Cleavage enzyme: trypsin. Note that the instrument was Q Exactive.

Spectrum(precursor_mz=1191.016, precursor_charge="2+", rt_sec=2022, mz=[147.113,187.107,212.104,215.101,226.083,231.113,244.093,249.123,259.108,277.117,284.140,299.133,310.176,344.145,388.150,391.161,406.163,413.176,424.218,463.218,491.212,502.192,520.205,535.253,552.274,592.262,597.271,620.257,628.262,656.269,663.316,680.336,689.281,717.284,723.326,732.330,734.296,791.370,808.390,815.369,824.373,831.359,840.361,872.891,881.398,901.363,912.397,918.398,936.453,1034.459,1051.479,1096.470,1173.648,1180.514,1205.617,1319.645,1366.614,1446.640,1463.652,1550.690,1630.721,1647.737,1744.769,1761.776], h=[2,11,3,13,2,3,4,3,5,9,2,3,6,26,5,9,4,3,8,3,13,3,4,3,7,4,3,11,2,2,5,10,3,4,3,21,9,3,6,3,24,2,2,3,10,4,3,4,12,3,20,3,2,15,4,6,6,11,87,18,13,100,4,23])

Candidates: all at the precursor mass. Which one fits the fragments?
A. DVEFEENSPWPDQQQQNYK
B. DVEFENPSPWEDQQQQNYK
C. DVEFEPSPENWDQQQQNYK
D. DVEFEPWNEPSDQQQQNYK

DVEFENPSPWEDQQQQNYK, choice B. A count of matched b and y ions gives 14 for A, 23 for B, 14 for C and 14 for D.

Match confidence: confident
Explained peaks: {"147.113": "y_1", "310.176": "y_2", "424.218": "y_3", "552.274": "y_4", "680.336": "y_5", "808.390": "y_6", "936.453": "y_7", "1051.479": "y_8", "1180.514": "y_9", "1366.614": "y_10", "1463.652": "y_11", "732.330": "y_11 2+", "1550.690": "y_12", "1647.737": "y_13", "824.373": "y_13 2+", "1761.776": "y_14", "881.398": "y_14 2+", "215.101": "b_2", "344.145": "b_3", "491.212": "b_4", "620.257": "b_5", "734.296": "b_6", "831.359": "b_7", "535.253": "y_4-NH3", "663.316": "y_5-NH3", "791.370": "y_6-NH3", "1034.459": "y_8-NH3", "1446.640": "y_11-NH3", "723.326": "y_11-H2O 2+", "1630.721": "y_13-NH3", "815.369": "y_13-H2O 2+", "1744.769": "y_14-NH3", "872.891": "y_14-NH3 2+", "901.363": "b_8-NH3", "187.107": "a_2", "463.218": "a_4", "592.262": "a_5", "212.104": "internal NP", "226.083": "internal EN-H2O", "244.093": "internal EN", "249.123": "internal EF-CO", "259.108": "internal EF-H2O", "277.117": "internal EF", "284.140": "internal PW", "299.133": "internal NPS", "388.150": "internal EFE-H2O", "391.161": "internal FEN", "406.163": "internal EFE", "520.205": "internal EFEN", "597.271": "internal PSPWE", "656.269": "internal PWEDQ"}